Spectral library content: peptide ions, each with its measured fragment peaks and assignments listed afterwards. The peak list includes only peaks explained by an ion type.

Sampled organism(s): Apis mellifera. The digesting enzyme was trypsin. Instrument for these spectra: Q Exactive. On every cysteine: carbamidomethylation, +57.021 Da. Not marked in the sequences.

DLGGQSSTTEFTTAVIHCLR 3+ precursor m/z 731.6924
110.072	10	immonium H
115.050	9	internal GG
120.081	19	immonium F
143.118	4	internal LG-CO
158.092	4	y(1)-NH3
171.113	8	internal LG
175.119	11	y(1)
201.123	100	a(2)
229.118	17	b(2)
243.108	8	internal GGQ
249.124	5	internal FT
277.118	5	internal EF
286.139	9	b(3)
288.202	4	y(2)
448.233	13	y(3)
585.294	51	y(4)
698.378	53	y(5)
724.363	3	y(12)²⁺
797.442	32	y(6)
818.417	14	y(14)²⁺
868.492	41	y(7)
969.525	50	y(8)
1070.576	68	y(9)
1217.648	61	y(10)
1346.674	18	y(11)
1447.722	9	y(12)
Reliability: 0.99

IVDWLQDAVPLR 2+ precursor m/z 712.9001
159.091	21	immonium W
175.118	16	y(1)
183.149	3	internal PL-CO
185.165	41	a(2)
211.144	3	internal PL
213.159	17	b(2)
215.102	1	internal VD
242.149	4	internal LQ
244.093	1	internal QD
272.174	5	internal WL-CO
288.201	1	y(2)
300.170	4	internal WL
315.129	1	internal QDA
328.186	25	b(3)
357.174	1	internal LQD
368.229	17	y(3)-NH3
385.255	58	y(3)
390.720	1	y(7)-H2O²⁺
401.180	8	internal VDW
414.197	2	internal QDAV
415.197	9	internal DWL
484.323	10	y(4)
486.270	12	a(4)
514.264	9	b(4)
543.251	1	internal DWLQ
555.360	53	y(5)
599.358	1	a(5)
627.345	1	b(5)
653.359	1	y(6)-NH3
670.387	39	y(6)
755.403	1	b(6)
780.429	4	y(7)-H2O
781.422	14	y(7)-NH3
798.444	88	y(7)
911.528	72	y(8)
1097.607	42	y(9)
1195.617	2	y(10)-NH3
1212.636	100	y(10)
1311.710	9	y(11)
Reliability: 0.99

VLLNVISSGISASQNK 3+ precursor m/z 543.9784
129.102	100	y(1)-H2O
131.081	11	y(2)²⁺
147.113	54	y(1)
185.165	76	a(2)
213.159	34	b(2)
244.129	19	y(2)-NH3
261.156	20	y(2)
440.287	10	b(4)
476.242	24	y(4)
539.356	10	b(5)
547.282	13	y(5)
634.315	72	y(6)
978.483	12	y(10)
Reliability: 0.99

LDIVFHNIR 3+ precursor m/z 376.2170
110.071	46	immonium H
120.081	100	immonium F
175.118	48	y(1)
201.123	61	a(2)
229.119	18	b(2)
270.156	23	y(4)²⁺
285.134	6	internal FH
288.204	6	y(2)
343.690	6	y(5)²⁺
393.225	4	y(6)²⁺
402.245	18	y(3)
539.303	44	y(4)
686.373	63	y(5)
785.438	31	y(6)
Reliability: 0.99